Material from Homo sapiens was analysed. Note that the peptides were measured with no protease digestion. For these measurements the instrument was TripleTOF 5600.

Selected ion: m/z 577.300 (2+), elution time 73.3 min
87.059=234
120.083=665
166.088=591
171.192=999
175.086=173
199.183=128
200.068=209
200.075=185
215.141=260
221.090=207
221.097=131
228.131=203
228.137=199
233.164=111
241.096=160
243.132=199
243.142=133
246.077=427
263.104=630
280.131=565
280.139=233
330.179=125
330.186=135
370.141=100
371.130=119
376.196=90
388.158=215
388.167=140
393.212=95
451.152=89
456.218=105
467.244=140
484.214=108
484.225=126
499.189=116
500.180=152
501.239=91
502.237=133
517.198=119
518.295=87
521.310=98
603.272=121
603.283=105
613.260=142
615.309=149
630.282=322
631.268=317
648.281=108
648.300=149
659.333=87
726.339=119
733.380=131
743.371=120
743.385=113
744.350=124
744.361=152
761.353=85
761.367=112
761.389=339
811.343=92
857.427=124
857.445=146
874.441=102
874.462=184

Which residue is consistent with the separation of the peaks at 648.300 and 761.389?
Observed 113.089, residue mass 113.084, matched to leucine or isoleucine (L/I).

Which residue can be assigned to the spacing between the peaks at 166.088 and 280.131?
Gap 114.043: asparagine (N), residue mass 114.043.

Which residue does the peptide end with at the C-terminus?
It is phenylalanine (F).

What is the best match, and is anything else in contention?
1. LENGSFLLNF [0.99]

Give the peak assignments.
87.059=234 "?"
120.083=665 "Imm-F"
166.088=591 "y1"
171.192=999 "?"
175.086=173 "?"
199.183=128 "?"
200.068=209 "?"
200.075=185 "?"
215.141=260 "a2"
221.090=207 "?"
221.097=131 "?"
228.131=203 "?"
228.137=199 "?"
233.164=111 "?"
241.096=160 "?"
243.132=199 "b2"
243.142=133 "?"
246.077=427 "?"
263.104=630 "y2-NH3"
280.131=565 "y2"
280.139=233 "?"
330.179=125 "?"
330.186=135 "?"
370.141=100 "?"
371.130=119 "?"
376.196=90 "?"
388.158=215 "?"
388.167=140 "?"
393.212=95 "y3"
451.152=89 "?"
456.218=105 "?"
467.244=140 "?"
484.214=108 "?"
484.225=126 "?"
499.189=116 "?"
500.180=152 "?"
501.239=91 "b5"
502.237=133 "?"
517.198=119 "?"
518.295=87 "?"
521.310=98 "?"
603.272=121 "?"
603.283=105 "?"
613.260=142 "?"
615.309=149 "?"
630.282=322 "b6-H2O"
631.268=317 "b6-NH3"
648.281=108 "?"
648.300=149 "b6"
659.333=87 "?"
726.339=119 "?"
733.380=131 "?"
743.371=120 "b7-H2O"
743.385=113 "?"
744.350=124 "?"
744.361=152 "b7-NH3"
761.353=85 "?"
761.367=112 "?"
761.389=339 "b7"
811.343=92 "?"
857.427=124 "?"
857.445=146 "b8-NH3"
874.441=102 "?"
874.462=184 "b8"

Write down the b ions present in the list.
b2, b5, b6, b7 and b8.

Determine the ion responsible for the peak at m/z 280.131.
m/z 280.131 is identified as y2, representing the last 2 residues (NF), charge 1+.